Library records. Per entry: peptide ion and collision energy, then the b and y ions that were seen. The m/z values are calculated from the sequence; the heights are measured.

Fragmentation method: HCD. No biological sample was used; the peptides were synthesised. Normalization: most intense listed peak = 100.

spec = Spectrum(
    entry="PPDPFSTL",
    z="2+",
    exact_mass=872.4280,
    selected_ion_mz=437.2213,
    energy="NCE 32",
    mz=np.array([132.102, 195.113, 233.150, 310.140, 407.193, 554.261, 641.293, 742.341]),
    intensity=np.array([100, 3, 25, 93, 42, 37, 12, 3]),
    annotation=["y1", "b2", "y2", "b3", "b4", "b5", "b6", "b7"]
)

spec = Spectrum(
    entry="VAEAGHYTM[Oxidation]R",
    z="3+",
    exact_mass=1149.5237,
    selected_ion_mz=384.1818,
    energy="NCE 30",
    mz=np.array([171.113, 175.119, 322.154, 362.166, 390.677, 423.202, 426.195, 490.716, 526.235, 586.265, 723.324, 780.346, 851.383]),
    intensity=np.array([49, 29, 5, 84, 63, 37, 79, 26, 90, 100, 20, 30, 23]),
    annotation=["b2", "y1", "y2", "y5++", "y6++", "y3", "y7++", "y8++", "y9++", "y4", "y5", "y6", "y7"]
)

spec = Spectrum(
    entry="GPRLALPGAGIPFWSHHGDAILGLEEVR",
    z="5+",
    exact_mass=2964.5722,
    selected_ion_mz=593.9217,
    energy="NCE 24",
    mz=np.array([155.081, 175.119, 248.156, 266.640, 274.187, 304.698, 323.182, 351.693, 353.224, 381.735, 403.230, 408.235, 417.253, 424.267, 445.764, 464.777, 495.304, 502.306, 532.273, 550.832, 586.320, 608.388, 645.357, 654.999, 656.339, 680.018, 702.378, 711.701, 717.713, 735.380, 754.387, 755.408, 766.894, 774.415, 786.738, 812.110, 815.462, 833.499, 855.124, 859.934, 890.521, 933.468, 981.995, 984.005, 1003.605, 1019.524]),
    intensity=np.array([1, 9, 1, 4, 14, 19, 18, 11, 14, 5, 27, 31, 17, 1, 32, 1, 16, 27, 78, 2, 2, 97, 21, 66, 8, 50, 100, 6, 47, 4, 8, 12, 3, 37, 28, 2, 26, 3, 1, 5, 25, 2, 13, 1, 10, 4]),
    annotation=["b2", "y1", "b5++", "y4++", "y2", "b6++", "y5++", "y6++", "b7++", "b8++", "y3", "y7++", "b9++", "b4", "b10++", "y8++", "b5", "b11++", "y4", "b12++", "y11++", "b6", "y5", "y17+++", "b19+++", "b20+++", "y6", "y19+++", "b21+++", "y20+++", "y21+++", "b22+++", "y14++", "b23+++", "y22+++", "b24+++", "y7", "b9", "b25+++", "y15++", "b10", "y16++", "y17++", "b19++", "b11", "b20++"]
)

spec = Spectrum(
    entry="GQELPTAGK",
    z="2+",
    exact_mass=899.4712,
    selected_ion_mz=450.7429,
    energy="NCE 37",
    mz=np.array([147.113, 186.087, 204.134, 275.171, 315.130, 358.203, 376.219, 422.232, 473.272, 586.356, 715.398]),
    intensity=np.array([42, 55, 30, 46, 16, 8, 21, 26, 100, 18, 11]),
    annotation=["y1", "b2", "y2", "y3", "b3", "y7++", "y4", "y8++", "y5", "y6", "y7"]
)

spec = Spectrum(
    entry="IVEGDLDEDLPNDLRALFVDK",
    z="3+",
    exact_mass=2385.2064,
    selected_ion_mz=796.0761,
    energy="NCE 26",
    mz=np.array([147.113, 213.160, 262.140, 342.202, 361.208, 399.224, 481.295, 508.277, 514.251, 627.335, 644.356, 692.398, 700.898, 742.362, 758.412, 822.933, 880.447, 936.989, 961.583, 986.431, 994.502, 1023.013, 1087.534, 1137.068, 1287.706]),
    intensity=np.array([5, 73, 5, 14, 3, 3, 6, 2, 8, 5, 18, 2, 13, 3, 19, 15, 26, 16, 4, 2, 9, 45, 100, 11, 4]),
    annotation=["y1", "b2", "y2", "b3", "y3", "b4", "y8++", "y4", "b5", "b6", "y11++", "y6", "y12++", "b7", "y13++", "y14++", "y15++", "y16++", "y8", "b9", "y17++", "y18++", "y19++", "y20++", "y11"]
)

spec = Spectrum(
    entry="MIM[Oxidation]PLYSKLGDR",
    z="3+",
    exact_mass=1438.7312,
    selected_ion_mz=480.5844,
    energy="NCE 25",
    mz=np.array([175.119, 245.132, 294.677, 338.193, 347.167, 392.167, 419.725, 460.251, 476.267, 524.793, 575.804, 588.346, 598.311, 602.304, 633.317, 654.853, 675.378, 765.367, 838.442, 951.526, 1048.579]),
    intensity=np.array([9, 15, 1, 1, 4, 8, 3, 7, 5, 52, 1, 2, 100, 2, 1, 17, 6, 1, 7, 1, 4]),
    annotation=["y1", "b2", "y5++", "y6++", "y3", "b3", "y7++", "y4", "y8++", "y9++", "b10++", "y5", "y10++", "b5", "b11++", "y11++", "y6", "b6", "y7", "y8", "y9"]
)

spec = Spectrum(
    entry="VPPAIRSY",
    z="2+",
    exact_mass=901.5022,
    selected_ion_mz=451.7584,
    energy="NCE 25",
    mz=np.array([182.081, 197.128, 269.113, 294.181, 353.698, 365.218, 402.224, 425.214, 478.302, 538.298, 609.336, 706.388, 803.441]),
    intensity=np.array([1, 20, 1, 1, 12, 1, 100, 1, 1, 1, 3, 72, 3]),
    annotation=["y1", "b2", "y2", "b3", "y6++", "b4", "y7++", "y3", "b5", "y4", "y5", "y6", "y7"]
)

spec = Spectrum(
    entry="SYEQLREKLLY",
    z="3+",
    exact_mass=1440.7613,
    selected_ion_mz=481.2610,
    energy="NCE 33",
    mz=np.array([182.081, 251.103, 295.165, 411.248, 467.790, 531.819, 574.309, 596.340, 677.872, 821.488, 934.572, 1062.631]),
    intensity=np.array([54, 20, 44, 3, 5, 22, 9, 100, 16, 5, 11, 5]),
    annotation=["y1", "b2", "y2", "y6++", "y7++", "y8++", "b9++", "y9++", "y10++", "y6", "y7", "y8"]
)

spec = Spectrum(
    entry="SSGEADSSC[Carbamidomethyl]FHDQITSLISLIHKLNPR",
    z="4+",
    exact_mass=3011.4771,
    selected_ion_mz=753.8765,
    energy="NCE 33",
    mz=np.array([175.071, 175.119, 232.093, 272.172, 361.135, 382.730, 386.215, 432.173, 439.272, 495.814, 499.299, 539.330, 547.199, 595.872, 627.394, 652.414, 662.381, 695.930, 711.404, 746.454, 764.453, 764.748, 793.758, 802.996, 822.769, 861.111, 867.025, 877.537, 884.790, 924.539, 927.804, 946.812, 975.822, 990.621, 993.068, 1066.602, 1077.653, 1146.618, 1190.134, 1190.737, 1491.901]),
    intensity=np.array([69, 8, 21, 25, 34, 52, 22, 10, 16, 10, 38, 23, 7, 18, 45, 8, 14, 16, 9, 26, 86, 17, 32, 10, 61, 80, 10, 40, 100, 21, 9, 47, 3, 13, 22, 6, 31, 5, 4, 11, 3]),
    annotation=["b2", "y1", "b3", "y2", "b4", "y6++", "y3", "b5", "y7++", "y8++", "y4", "y9++", "b6", "y10++", "y5", "y11++", "y17+++", "y12++", "y18+++", "y13++", "y6", "y19+++", "y20+++", "y14++", "y21+++", "y22+++", "y15++", "y7", "y23+++", "y16++", "y24+++", "y25+++", "y26+++", "y8", "y17++", "y18++", "y9", "y19++", "y20++", "y10", "y13"]
)

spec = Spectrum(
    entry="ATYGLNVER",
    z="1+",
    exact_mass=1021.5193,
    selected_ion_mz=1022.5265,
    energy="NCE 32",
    mz=np.array([173.092, 175.119, 304.162, 393.177, 403.230, 506.261, 517.273, 620.304, 687.378, 719.372, 850.442]),
    intensity=np.array([5, 100, 14, 39, 11, 14, 8, 15, 9, 21, 9]),
    annotation=["b2", "y1", "y2", "b4", "y3", "b5", "y4", "b6", "y6", "b7", "y7"]
)

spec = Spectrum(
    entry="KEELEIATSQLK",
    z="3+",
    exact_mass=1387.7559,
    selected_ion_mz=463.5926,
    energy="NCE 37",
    mz=np.array([147.113, 258.145, 260.197, 288.671, 387.187, 388.255, 475.287, 500.271, 565.290, 576.335, 629.314, 647.372, 742.398, 760.456, 813.435]),
    intensity=np.array([21, 24, 43, 2, 26, 13, 68, 43, 2, 100, 96, 95, 30, 10, 2]),
    annotation=["y1", "b2", "y2", "y5++", "b3", "y3", "y4", "b4", "b10++", "y5", "b5", "y6", "b6", "y7", "b7"]
)

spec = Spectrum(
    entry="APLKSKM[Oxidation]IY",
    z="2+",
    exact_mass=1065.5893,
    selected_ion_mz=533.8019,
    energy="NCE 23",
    mz=np.array([169.097, 182.081, 282.181, 295.165, 410.276, 443.265, 449.757, 498.283, 625.403, 657.328, 772.439, 785.423, 898.507]),
    intensity=np.array([15, 17, 7, 11, 6, 100, 7, 51, 8, 15, 8, 14, 18]),
    annotation=["b2", "y1", "b3", "y2", "b4", "b8++", "y7++", "y8++", "b6", "y5", "b7", "y6", "y7"]
)

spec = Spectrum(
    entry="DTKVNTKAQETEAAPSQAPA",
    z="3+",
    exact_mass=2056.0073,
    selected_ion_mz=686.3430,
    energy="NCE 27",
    mz=np.array([187.108, 217.082, 258.145, 330.172, 345.177, 444.245, 558.288, 570.288, 659.336, 673.333, 708.852, 744.370, 787.431, 792.897, 836.413, 900.442, 935.961, 1487.734]),
    intensity=np.array([100, 1, 10, 1, 1, 3, 2, 4, 1, 3, 5, 20, 1, 2, 2, 9, 28, 3]),
    annotation=["y2", "b2", "y3", "b6++", "b3", "b4", "b5", "y6", "b6", "b12++", "b13++", "b14++", "b7", "b15++", "b16++", "b17++", "b18++", "b14"]
)